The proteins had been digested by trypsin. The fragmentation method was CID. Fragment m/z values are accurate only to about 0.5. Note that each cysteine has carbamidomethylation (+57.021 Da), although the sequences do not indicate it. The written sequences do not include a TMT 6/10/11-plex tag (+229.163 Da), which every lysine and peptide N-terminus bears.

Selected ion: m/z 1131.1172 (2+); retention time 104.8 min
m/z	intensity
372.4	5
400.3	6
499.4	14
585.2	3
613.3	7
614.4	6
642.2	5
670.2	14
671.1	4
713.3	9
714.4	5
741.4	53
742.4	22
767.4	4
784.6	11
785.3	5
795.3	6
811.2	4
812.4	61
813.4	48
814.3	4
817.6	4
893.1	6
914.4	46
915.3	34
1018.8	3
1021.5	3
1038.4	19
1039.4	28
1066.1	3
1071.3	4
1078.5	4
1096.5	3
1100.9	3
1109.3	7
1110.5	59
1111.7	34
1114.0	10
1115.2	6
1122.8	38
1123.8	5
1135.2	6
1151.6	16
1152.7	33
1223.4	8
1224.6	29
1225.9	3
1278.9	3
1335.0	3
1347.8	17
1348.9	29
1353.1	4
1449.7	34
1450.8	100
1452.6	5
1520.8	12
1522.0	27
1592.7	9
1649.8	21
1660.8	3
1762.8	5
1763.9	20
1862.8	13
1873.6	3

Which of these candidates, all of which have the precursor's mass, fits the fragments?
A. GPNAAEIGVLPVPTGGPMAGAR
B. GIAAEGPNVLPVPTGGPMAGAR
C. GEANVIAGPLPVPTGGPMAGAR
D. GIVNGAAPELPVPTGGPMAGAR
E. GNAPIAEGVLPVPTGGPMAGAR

Option: D; peptide: GIVNGAAPELPVPTGGPMAGAR.

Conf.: 99%
Matched peaks: 812.4 = b7, 1110.5 = y12, 741.4 = b6, 914.4 = y10, 1111.7 = y12 isotope, 1449.7 = y15, 915.3 = y10 isotope, 742.4 = b6 isotope, 1038.4 = b9, 1347.8 = b12, 1151.6 = b10, 670.2 = b5, 499.4 = b3, 1520.8 = y16, 784.6 = a7, 713.3 = a6, 613.3 = b4, 795.3 = b7-NH3, 400.3 = b2, 372.4 = a2, 1762.8 = y19, 671.1 = b5 isotope, 817.6 = y9, 1021.5 = b9-NH3